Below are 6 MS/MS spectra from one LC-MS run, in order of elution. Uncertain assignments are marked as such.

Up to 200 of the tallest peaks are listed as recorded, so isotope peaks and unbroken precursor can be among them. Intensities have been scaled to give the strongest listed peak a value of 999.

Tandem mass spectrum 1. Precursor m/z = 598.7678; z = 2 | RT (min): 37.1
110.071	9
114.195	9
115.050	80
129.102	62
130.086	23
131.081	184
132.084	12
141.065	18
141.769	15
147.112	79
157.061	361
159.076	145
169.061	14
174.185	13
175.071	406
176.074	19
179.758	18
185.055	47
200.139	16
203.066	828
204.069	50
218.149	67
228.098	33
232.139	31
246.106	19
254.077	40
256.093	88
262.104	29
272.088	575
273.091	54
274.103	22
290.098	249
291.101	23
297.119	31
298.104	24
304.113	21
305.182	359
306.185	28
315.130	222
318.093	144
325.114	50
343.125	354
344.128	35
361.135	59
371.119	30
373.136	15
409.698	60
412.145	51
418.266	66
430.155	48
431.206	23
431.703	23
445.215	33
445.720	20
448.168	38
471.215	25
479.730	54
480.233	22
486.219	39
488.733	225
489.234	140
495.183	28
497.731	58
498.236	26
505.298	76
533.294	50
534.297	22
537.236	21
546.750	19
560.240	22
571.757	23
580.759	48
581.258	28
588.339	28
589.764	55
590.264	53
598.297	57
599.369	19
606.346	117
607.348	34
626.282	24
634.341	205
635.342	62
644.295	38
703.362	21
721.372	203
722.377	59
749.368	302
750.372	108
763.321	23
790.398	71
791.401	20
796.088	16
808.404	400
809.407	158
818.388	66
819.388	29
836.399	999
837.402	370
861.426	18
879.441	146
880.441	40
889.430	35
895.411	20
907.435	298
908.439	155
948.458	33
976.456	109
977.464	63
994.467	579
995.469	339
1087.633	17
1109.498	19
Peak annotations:
m/z 147.112: y1
m/z 218.149: y2
m/z 305.182: y3
m/z 418.266: y4
m/z 533.294: y5
m/z 634.341: y6
m/z 749.368: y7
m/z 836.399: y8
m/z 907.435: y9
m/z 994.467: y10
m/z 1109.498: y11
m/z 203.066: b2
m/z 290.098: b3
m/z 361.135: b4
m/z 448.168: b5
m/z 129.102: y1-H2O
m/z 130.086: y1-NH3
m/z 200.139: y2-H2O
m/z 818.388: y8-H2O
m/z 409.698: y8-H2O 2+
m/z 889.430: y9-H2O
m/z 445.215: y9-H2O 2+
m/z 976.456: y10-H2O
m/z 488.733: y10-H2O 2+
m/z 185.055: b2-H2O
m/z 272.088: b3-H2O
m/z 343.125: b4-H2O
m/z 430.155: b5-H2O
m/z 175.071: a2
m/z 262.104: a3
m/z 589.764: parent-H2O 2+
m/z 131.081: internal-SA-CO
m/z 141.065: internal-SA-H2O
m/z 159.076: internal-SA
m/z 228.098: internal-SAS-H2O
m/z 246.106: internal-SAS
m/z 256.093: internal-DSA-H2O
m/z 274.103: internal-DSA
m/z 304.113: internal-SDT
m/z 132.084: internal-SA-CO M+1
m/z 176.074: a2 M+1
m/z 204.069: b2 M+1
m/z 273.091: b3-H2O M+1
m/z 291.101: b3 M+1
m/z 306.185: y3 M+1
m/z 344.128: b4-H2O M+1
m/z 445.720: y9-H2O 2+ M+1
m/z 489.234: y10-H2O 2+ M+1
m/z 534.297: y5 M+1
m/z 590.264: parent-H2O 2+ M+1
m/z 635.342: y6 M+1
m/z 750.372: y7 M+1
m/z 819.388: y8-H2O M+1
m/z 837.402: y8 M+1
m/z 908.439: y9 M+1
m/z 977.464: y10-H2O M+1
m/z 995.469: y10 M+1
Top hit: SDSASDTS(fo)ISAK
Conf.: low, 40%
Lower-ranked matches: SDSAS(fo)DTSISAK (very low, 35%); SDSASDT(fo)SISAK (very low, 15%)

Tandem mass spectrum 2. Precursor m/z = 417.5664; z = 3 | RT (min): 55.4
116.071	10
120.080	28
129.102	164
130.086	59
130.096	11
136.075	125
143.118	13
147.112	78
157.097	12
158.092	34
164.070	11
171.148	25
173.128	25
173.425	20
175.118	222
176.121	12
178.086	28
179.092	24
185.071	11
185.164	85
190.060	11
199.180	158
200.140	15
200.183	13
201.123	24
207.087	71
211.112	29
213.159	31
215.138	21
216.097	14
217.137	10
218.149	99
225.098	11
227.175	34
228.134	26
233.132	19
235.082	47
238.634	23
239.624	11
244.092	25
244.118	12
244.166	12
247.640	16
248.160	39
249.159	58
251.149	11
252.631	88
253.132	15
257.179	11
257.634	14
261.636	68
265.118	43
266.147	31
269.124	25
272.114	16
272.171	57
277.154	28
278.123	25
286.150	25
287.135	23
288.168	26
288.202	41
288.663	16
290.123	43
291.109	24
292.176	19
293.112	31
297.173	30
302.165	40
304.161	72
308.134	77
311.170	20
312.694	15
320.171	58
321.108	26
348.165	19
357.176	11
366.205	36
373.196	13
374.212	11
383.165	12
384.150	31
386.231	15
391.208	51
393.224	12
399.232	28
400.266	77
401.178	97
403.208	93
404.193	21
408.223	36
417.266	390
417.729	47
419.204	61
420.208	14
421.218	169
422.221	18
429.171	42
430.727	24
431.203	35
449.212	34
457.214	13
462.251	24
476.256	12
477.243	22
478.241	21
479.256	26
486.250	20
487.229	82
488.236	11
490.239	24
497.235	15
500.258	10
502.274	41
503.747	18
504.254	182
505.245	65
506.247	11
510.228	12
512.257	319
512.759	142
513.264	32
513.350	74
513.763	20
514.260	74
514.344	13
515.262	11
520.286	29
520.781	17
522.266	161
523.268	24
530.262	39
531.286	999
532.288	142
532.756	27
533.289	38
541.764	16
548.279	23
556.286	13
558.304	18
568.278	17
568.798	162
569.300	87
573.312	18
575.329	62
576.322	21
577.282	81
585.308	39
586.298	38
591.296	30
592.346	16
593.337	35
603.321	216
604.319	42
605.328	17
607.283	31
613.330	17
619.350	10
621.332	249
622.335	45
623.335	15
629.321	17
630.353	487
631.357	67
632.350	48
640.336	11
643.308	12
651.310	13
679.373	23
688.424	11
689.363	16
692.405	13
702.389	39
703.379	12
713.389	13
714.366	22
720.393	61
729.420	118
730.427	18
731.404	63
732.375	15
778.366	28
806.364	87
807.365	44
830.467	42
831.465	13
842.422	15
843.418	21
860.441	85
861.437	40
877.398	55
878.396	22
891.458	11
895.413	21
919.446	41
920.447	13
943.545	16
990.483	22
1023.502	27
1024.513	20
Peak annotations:
m/z 175.118: y1
m/z 421.218: y3
m/z 211.112: y3 2+
m/z 520.286: y4
m/z 621.332: y5
m/z 311.170: y5 2+
m/z 720.393: y6
m/z 304.161: b3
m/z 531.286: b6
m/z 630.353: b7
m/z 731.404: b8
m/z 830.467: b9
m/z 158.092: y1-NH3
m/z 403.208: y3-H2O
m/z 404.193: y3-NH3
m/z 502.274: y4-H2O
m/z 603.321: y5-H2O
m/z 302.165: y5-H2O 2+
m/z 702.389: y6-H2O
m/z 703.379: y6-NH3
m/z 286.150: b3-H2O
m/z 713.389: b8-H2O
m/z 228.134: internal-GGL
m/z 120.080: immonium F
m/z 176.121: y1 M+1
m/z 422.221: y3 M+1
m/z 532.288: b6 M+1
m/z 533.289: b6 M+2
m/z 604.319: y5-H2O M+1
m/z 605.328: y5-H2O M+2
m/z 622.335: y5 M+1
m/z 623.335: y5 M+2
m/z 631.357: b7 M+1
m/z 831.465: b9 M+1
Top hit: FVGGGLVTVM(ox)VR
Conf.: fairly high, 90%
Error: -6.3 ppm
Explained intensity: 34%

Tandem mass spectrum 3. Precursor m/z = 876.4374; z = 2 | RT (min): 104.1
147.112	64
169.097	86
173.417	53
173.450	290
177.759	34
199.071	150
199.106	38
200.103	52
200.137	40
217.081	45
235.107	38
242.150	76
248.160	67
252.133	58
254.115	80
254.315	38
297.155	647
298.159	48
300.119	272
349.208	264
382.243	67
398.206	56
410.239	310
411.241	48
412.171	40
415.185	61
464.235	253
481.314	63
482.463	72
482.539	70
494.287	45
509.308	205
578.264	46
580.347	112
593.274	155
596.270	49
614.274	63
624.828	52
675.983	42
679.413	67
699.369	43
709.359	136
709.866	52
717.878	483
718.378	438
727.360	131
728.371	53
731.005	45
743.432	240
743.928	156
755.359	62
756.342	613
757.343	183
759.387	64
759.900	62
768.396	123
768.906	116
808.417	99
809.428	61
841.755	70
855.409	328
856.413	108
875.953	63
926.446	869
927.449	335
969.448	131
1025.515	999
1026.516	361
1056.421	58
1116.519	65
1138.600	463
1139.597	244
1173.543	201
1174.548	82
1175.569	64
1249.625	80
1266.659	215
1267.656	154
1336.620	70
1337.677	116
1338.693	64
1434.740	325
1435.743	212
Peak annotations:
m/z 147.112: y1
m/z 248.160: y2
m/z 349.208: y3
m/z 464.235: y4
m/z 593.274: y5
m/z 756.342: y6
m/z 855.409: y7
m/z 926.446: y8
m/z 1025.515: y9
m/z 1138.600: y10
m/z 1266.659: y11
m/z 1337.677: y12
m/z 1434.740: y13
m/z 717.878: y13 2+
m/z 768.396: y14 2+
m/z 217.081: b2
m/z 415.185: b4
m/z 614.274: b6
m/z 727.360: b7
m/z 1249.625: y11-NH3
m/z 624.828: y11-H2O 2+
m/z 759.387: y14-H2O 2+
m/z 199.071: b2-H2O
m/z 300.119: b3-H2O
m/z 596.270: b6-H2O
m/z 709.359: b7-H2O
m/z 808.417: b8-H2O
m/z 699.369: a7
m/z 169.097: internal-PA
m/z 199.106: internal-TP
m/z 200.103: internal-AQ
m/z 242.150: internal-QI
m/z 297.155: internal-PAQ
m/z 398.206: internal-TPAQ
m/z 410.239: internal-PAQI
m/z 509.308: internal-PAQIV
m/z 580.347: internal-PAQIVA
m/z 298.159: internal-PAQ M+1
m/z 411.241: internal-PAQI M+1
m/z 718.378: y13 2+ M+1
m/z 757.343: y6 M+1
m/z 856.413: y7 M+1
m/z 927.449: y8 M+1
m/z 1026.516: y9 M+1
m/z 1139.597: y10 M+1
m/z 1267.656: y11 M+1
m/z 1435.743: y13 M+1
Top hit: DTTPAQIVAVYEN(deam)TTK
Conf.: high, 99%
Error: -1.3 ppm
Explained intensity: 78%

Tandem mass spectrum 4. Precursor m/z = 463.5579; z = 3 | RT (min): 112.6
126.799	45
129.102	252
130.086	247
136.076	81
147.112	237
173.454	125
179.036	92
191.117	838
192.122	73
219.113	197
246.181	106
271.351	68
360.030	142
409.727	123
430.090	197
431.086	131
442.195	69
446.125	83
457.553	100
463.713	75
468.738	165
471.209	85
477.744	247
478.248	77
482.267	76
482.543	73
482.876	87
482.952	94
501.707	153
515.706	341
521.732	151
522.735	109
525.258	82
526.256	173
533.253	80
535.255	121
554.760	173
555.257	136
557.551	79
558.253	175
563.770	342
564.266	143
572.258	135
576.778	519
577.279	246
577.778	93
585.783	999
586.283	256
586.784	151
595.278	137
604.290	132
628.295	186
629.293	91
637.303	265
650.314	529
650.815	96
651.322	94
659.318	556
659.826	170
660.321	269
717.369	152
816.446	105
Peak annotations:
m/z 147.112: y1
m/z 246.181: y2
m/z 526.256: y4
m/z 477.744: y8 2+
m/z 535.255: y9 2+
m/z 585.783: y10 2+
m/z 659.318: y11 2+
m/z 219.113: b2
m/z 129.102: y1-H2O
m/z 130.086: y1-NH3
m/z 468.738: y8-H2O 2+
m/z 576.778: y10-H2O 2+
m/z 650.314: y11-H2O 2+
m/z 191.117: a2
m/z 457.553: parent-H2O 3+
m/z 192.122: a2 M+1
m/z 478.248: y8 2+ M+1
m/z 577.279: y10-H2O 2+ M+1
m/z 577.778: y10-H2O 2+ M+2
m/z 586.283: y10 2+ M+1
m/z 586.784: y10 2+ M+2
m/z 650.815: y11-H2O 2+ M+1
m/z 651.322: y11-H2O 2+ M+2
m/z 659.826: y11 2+ M+1
Top hit: AFTDVVTEELVK plus a calcium ion in place of two protons (+37.947 Da), site not determined
Conf.: fairly high, 90%

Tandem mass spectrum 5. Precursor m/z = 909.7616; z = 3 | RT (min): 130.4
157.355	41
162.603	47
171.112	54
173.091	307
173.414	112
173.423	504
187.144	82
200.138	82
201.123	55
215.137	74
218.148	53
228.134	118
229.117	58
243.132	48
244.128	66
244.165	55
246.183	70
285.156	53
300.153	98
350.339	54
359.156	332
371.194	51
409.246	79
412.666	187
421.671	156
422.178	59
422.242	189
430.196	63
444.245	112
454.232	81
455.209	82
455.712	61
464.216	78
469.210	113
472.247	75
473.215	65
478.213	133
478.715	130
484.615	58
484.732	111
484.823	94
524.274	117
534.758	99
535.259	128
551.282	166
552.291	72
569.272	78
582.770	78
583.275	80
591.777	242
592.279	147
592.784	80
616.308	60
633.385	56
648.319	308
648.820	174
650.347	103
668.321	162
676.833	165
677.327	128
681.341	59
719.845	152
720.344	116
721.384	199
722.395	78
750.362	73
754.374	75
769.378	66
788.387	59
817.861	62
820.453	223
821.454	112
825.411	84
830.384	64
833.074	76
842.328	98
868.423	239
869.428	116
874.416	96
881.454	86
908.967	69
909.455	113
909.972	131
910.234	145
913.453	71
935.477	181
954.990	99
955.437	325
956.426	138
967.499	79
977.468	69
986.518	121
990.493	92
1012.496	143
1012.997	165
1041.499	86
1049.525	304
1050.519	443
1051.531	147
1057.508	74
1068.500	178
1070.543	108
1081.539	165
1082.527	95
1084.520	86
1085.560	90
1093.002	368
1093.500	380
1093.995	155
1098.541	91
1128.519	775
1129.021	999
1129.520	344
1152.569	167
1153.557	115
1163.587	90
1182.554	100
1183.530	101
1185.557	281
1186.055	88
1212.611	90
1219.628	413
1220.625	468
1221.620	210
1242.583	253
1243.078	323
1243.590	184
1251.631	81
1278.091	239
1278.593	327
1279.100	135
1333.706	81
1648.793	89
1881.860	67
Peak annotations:
m/z 246.183: y2
m/z 409.246: y3
m/z 524.274: y4
m/z 754.374: y6
m/z 868.423: y7
m/z 967.499: y8
m/z 1081.539: y9
m/z 1152.569: y10
m/z 1251.631: y11
m/z 1648.793: y15
m/z 881.454: y16 2+
m/z 954.990: y17 2+
m/z 1012.496: y18 2+
m/z 1093.002: y19 2+
m/z 1128.519: y20 2+
m/z 1242.583: y22 2+
m/z 1278.091: y23 2+
m/z 173.091: b2
m/z 244.128: b3
m/z 359.156: b4
m/z 472.247: b5
m/z 454.232: b5-H2O
m/z 444.245: a5
m/z 285.156: internal-VAN
m/z 300.153: internal-ADI
m/z 371.194: internal-AADI
m/z 869.428: y7 M+1
m/z 1012.997: y18 2+ M+1
m/z 1093.500: y19 2+ M+1
m/z 1093.995: y19 2+ M+2
m/z 1129.021: y20 2+ M+1
m/z 1129.520: y20 2+ M+2
m/z 1243.078: y22 2+ M+1
m/z 1243.590: y22 2+ M+2
m/z 1278.593: y23 2+ M+1
m/z 1279.100: y23 2+ M+2
Top hit: TAADIAC[+58.0055]DFLN[-17.0265]GKDVANVNMVDYVK
Conf.: very low, 35%

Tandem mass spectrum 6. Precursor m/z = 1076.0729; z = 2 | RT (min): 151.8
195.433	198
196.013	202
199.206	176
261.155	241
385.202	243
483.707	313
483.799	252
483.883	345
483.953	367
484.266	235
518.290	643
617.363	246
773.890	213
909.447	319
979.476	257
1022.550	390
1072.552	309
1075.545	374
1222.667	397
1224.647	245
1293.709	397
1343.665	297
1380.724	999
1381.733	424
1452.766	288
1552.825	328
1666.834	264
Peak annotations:
m/z 261.155: y2
m/z 518.290: y5
m/z 617.363: y6
m/z 1022.550: y9
m/z 1222.667: y11
m/z 1293.709: y12
m/z 1380.724: y13
m/z 1552.825: y15
m/z 1666.834: y16
m/z 484.266: b5
m/z 1224.647: b13-NH3
m/z 1381.733: y13 M+1
Top hit: VGVDLNTASASLLEYVSGINK isolated at M+1
Conf.: fairly high, 90%
Explained intensity: 54%

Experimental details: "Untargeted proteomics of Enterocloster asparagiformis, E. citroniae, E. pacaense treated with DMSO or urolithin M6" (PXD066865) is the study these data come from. The sample: material: cell lysate; treatment: vehicle (DMSO); time: 4 h. The digesting enzyme was trypsin. The instrument used was Orbitrap Fusion.